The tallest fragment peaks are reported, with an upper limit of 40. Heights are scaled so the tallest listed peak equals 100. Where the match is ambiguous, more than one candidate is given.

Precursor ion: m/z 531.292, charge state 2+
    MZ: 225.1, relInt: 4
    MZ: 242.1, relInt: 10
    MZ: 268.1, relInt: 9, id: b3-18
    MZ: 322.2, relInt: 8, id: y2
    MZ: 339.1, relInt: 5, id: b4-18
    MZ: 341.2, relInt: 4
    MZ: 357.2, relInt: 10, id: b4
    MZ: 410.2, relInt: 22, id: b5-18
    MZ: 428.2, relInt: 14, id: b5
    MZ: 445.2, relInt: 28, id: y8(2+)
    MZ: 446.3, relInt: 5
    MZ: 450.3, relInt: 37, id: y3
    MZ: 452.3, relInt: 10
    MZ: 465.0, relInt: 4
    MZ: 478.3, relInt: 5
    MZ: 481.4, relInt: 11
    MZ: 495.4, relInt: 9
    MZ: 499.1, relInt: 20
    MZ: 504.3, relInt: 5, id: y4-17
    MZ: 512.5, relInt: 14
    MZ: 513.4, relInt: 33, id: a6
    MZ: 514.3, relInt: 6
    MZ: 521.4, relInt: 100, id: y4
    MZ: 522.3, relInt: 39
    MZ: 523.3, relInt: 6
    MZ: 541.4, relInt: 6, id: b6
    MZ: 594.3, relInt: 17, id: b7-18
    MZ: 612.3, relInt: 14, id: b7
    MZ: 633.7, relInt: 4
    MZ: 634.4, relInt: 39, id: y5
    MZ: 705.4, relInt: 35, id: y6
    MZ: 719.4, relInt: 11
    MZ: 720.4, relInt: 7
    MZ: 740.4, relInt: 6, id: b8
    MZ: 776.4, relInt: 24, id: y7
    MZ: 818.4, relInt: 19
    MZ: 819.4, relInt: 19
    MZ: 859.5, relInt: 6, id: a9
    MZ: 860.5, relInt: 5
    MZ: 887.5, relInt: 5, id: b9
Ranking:
#1 ATIAALAQM[+15.9949]R (prob. 0.99)
Calculated mass: 1060.5699 Da; Explained intensity: 67%; Bonds covered: 8 of 9; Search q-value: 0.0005; Neutral mass: 1060.569 Da

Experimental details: Peptides were produced with trypsin as the protease. Mass spectrometer: LTQ Orbitrap Velos. Fragmentation method: CID. Fragment masses are of low resolution, good to about 0.5 m/z.